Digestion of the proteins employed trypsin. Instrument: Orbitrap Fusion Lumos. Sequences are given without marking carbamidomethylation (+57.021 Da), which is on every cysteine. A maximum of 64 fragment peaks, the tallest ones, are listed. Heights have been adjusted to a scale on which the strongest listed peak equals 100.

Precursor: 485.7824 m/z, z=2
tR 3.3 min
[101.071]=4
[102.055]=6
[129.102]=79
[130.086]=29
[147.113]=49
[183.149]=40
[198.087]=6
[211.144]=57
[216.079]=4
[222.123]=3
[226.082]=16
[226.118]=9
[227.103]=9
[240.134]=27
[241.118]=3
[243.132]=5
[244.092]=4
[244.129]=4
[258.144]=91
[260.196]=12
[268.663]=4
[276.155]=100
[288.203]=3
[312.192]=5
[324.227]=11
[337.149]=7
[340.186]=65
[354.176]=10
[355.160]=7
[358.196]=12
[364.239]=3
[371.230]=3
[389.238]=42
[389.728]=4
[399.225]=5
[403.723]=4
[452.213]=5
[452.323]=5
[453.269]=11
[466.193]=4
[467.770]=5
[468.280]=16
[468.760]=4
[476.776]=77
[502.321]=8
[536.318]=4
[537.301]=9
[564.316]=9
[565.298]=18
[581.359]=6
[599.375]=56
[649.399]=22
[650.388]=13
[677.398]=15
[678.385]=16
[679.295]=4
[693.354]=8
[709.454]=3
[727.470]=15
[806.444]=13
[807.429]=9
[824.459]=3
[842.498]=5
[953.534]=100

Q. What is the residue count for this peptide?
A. The peptide is 8 residues long.

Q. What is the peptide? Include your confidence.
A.
- QDKPLIEK - near certain

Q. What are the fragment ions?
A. 101.07 (a1), 102.06 (immonium E), 129.10 (y1-H2O), 130.09 (y1-NH3), 147.11 (y1), 183.15 (internal-PL-CO), 211.14 (internal-PL), 226.08 (b2-H2O), 226.12 (b4-H2O++), 243.13 (internal-IE), 244.09 (b2), 244.13 (internal-DK), 258.14 (y2-H2O), 276.16 (y2), 324.23 (internal-PLI), 354.18 (b3-H2O), 355.16 (b3-NH3), 364.24 (y6++), 371.23 (y3-H2O), 389.24 (y3), 403.72 (b7-H2O++), 452.21 (b4-NH3), 452.32 (internal-KPLI), 453.27 (internal-PLIE), 476.78 (parent-H2O++), 502.32 (y4), 564.32 (b5-H2O), 565.30 (b5-NH3), 581.36 (y5-H2O), 599.38 (y5), 677.40 (b6-H2O), 678.39 (b6-NH3), 709.45 (y6-H2O), 727.47 (y6), 806.44 (b7-H2O), 807.43 (b7-NH3), 842.50 (y7)

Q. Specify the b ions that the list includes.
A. b2.

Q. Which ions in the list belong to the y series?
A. y1, y2, y3, y4, y5, y6 and y7.

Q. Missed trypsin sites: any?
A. Missed sites: 0.

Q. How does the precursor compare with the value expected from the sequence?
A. Expected m/z 485.7820; deviation +0.8 ppm.